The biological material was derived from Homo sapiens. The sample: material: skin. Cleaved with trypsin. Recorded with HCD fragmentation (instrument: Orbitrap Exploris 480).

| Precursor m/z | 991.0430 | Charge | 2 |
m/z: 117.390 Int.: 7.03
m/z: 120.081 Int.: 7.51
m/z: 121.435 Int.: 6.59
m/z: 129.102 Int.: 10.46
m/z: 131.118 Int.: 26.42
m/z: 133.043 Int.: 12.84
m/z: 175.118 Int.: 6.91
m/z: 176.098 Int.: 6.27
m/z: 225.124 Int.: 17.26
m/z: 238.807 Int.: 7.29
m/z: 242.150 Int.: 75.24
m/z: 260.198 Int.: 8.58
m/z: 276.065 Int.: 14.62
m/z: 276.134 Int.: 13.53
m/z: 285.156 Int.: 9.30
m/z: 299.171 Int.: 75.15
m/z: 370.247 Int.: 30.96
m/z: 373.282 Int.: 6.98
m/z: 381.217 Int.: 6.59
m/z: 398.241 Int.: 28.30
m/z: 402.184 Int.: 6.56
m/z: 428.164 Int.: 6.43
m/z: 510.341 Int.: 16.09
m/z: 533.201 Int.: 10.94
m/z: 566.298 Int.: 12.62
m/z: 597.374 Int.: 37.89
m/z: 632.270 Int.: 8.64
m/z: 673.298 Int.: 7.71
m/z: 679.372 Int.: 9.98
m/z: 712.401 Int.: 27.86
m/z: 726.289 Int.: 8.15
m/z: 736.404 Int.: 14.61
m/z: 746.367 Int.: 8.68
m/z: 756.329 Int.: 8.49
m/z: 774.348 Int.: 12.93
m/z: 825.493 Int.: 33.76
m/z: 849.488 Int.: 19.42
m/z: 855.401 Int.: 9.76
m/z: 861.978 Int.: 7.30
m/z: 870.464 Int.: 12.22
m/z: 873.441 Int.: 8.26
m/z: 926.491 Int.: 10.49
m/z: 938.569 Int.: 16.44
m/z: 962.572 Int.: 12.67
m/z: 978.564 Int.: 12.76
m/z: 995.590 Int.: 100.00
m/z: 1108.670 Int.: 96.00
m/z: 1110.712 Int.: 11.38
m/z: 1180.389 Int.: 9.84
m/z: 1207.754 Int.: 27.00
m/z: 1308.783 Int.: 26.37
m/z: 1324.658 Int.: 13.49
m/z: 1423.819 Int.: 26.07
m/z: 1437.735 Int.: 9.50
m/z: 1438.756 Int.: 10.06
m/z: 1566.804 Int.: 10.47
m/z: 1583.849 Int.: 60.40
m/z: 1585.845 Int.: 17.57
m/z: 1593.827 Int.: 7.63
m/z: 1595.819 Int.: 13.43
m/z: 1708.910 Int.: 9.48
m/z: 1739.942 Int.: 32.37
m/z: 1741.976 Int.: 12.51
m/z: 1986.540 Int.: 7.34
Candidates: {"LQGVC(+57.02)DTVLGLLDSHLIK": "firm, 99%"}
Molecular formula: C87H149N23O27S
Monoisotopic mass: 1980.0714 Da
Precursor error: +0.0 ppm
Share of listed intensity explained: 70%
Backbone bonds with an ion: 15 of 17
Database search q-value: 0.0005
From protein: 14-3-3 protein sigma (SFN, P31947)
Location: 92-109
Protein's organism: Homo sapiens
Observed mass: 1980.071 Da
Cleavage: one end was not made by the enzyme
Stretches of unproven order: L1-Q2, I17-K18
What each peak is: 129.10 -> y1-18, 133.04 -> Imm-C(cam), 225.12 -> b2-17, 242.15 -> b2, 260.20 -> y2, 276.07 -> int(C(+57.02)D), 285.16 -> int(QGV), 299.17 -> b3, 370.25 -> a4, 373.28 -> y3, 381.22 -> b4-17, 398.24 -> b4, 510.34 -> y4, 597.37 -> y5, 673.30 -> b6, 712.40 -> y6, 756.33 -> b7-18, 774.35 -> b7, 825.49 -> y7, 855.40 -> b8-18, 938.57 -> y8, 978.56 -> y9-17, 995.59 -> y9, 1108.67 -> y10, 1207.75 -> y11, 1308.78 -> y12, 1423.82 -> y13, 1583.85 -> y14, 1739.94 -> y16